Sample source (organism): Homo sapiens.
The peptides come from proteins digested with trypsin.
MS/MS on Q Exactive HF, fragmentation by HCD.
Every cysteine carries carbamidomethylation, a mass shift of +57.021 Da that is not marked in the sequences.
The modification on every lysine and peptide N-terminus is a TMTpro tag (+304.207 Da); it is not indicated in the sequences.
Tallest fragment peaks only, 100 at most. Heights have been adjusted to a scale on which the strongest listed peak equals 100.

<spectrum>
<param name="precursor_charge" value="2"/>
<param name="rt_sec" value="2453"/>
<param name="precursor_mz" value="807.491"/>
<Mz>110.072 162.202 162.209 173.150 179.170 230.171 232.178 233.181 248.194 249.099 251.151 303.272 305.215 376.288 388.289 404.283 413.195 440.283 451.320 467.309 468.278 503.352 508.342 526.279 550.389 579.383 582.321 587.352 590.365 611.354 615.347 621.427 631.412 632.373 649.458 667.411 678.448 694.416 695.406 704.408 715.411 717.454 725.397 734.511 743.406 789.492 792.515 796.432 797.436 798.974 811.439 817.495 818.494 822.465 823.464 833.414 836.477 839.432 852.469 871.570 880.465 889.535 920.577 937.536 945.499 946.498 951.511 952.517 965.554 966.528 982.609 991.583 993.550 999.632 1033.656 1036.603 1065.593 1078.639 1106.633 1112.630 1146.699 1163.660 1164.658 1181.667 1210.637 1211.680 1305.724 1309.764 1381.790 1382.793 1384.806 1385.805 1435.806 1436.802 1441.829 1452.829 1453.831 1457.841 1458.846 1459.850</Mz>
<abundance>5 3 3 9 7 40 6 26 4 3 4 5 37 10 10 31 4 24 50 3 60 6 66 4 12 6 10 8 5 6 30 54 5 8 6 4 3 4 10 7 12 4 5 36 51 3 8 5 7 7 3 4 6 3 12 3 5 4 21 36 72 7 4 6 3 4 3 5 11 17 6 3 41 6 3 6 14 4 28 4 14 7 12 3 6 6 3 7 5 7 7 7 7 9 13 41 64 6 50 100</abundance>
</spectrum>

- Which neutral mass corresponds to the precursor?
  In daltons, 1612.967, from (m/z − 1.00728) × 2.

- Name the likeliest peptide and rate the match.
  YFQHLLGK (secure, 99%)

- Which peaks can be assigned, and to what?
  - y1 +K, 451.320
- y2 +G, 508.342
- y3 +L, 621.427
- y4 +L, 734.511
- y5 +H, 871.570
- y6 +Q, 999.632
- y7 +F, 1146.699
- b1 +Y, 468.278
- b2 +F, 615.347
- b3 +Q, 743.406
- b4 +H, 880.465
- b5 +L, 993.550
- b6 +L, 1106.633
- b7 +G, 1163.660
- y6-NH3, 982.609
- b3-H2O, 725.397
- a1, 440.283
- a2, 587.352
- a3, 715.411
- a4, 852.469
- a5, 965.554
- a6, 1078.639
- precursor-NH3^2+, 798.974
- internal HL, 251.151
- internal FQH, 413.195
- internal FQHL, 526.279
- imm. H, 110.072
- whole tag, 305.215